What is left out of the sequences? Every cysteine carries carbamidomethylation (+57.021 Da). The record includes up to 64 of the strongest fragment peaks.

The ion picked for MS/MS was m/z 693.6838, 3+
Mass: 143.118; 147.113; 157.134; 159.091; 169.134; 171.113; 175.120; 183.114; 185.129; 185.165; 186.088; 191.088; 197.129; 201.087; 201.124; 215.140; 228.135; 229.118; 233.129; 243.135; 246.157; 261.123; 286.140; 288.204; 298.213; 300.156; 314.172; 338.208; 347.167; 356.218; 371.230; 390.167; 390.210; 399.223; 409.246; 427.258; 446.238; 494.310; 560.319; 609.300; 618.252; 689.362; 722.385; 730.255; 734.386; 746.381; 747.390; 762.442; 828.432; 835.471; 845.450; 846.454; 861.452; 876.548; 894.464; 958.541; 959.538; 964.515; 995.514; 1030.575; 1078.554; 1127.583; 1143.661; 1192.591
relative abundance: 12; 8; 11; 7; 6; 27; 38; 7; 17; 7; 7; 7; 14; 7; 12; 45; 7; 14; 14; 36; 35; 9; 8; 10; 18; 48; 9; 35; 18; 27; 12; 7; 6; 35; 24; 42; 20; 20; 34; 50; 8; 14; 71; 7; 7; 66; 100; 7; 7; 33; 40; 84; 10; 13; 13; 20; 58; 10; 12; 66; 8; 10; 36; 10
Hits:
* VAEVVPYENNEILYVGDR (prob. 99%)
Mods: none | Monoisotopic mass: 2078.0320 Da | Explained intensity: 32% | Bond coverage: 12 of 17 | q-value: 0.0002 | From protein: Phosphatase (SRIMR7_28965, A0ABY3Z794) | Residues the ladder does not order: V1-A2, V5-E8, G16-D17
Peak assignments: a2 at 143.118; b2 at 171.113; y1 at 175.120; b3 at 300.156; int. EIL-H2O at 338.208; y3 at 347.167; int. EIL at 356.218; a4 at 371.230; int. PYE at 390.167; b4 at 399.223; y4 at 446.238; y5 at 609.300; int. PYENN at 618.252; y6 at 722.385; y7 at 835.471; y8 at 964.515; y9 at 1078.554; y10 at 1192.591

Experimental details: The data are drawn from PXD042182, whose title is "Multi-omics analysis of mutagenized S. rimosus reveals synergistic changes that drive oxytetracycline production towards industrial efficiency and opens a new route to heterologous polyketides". Sample from Streptomyces rimosus subsp. rimosus. The digestion used trypsin. Instrument used: Q Exactive HF. Fragment peaks have been charge-reduced to 1+ wherever their charge could be determined.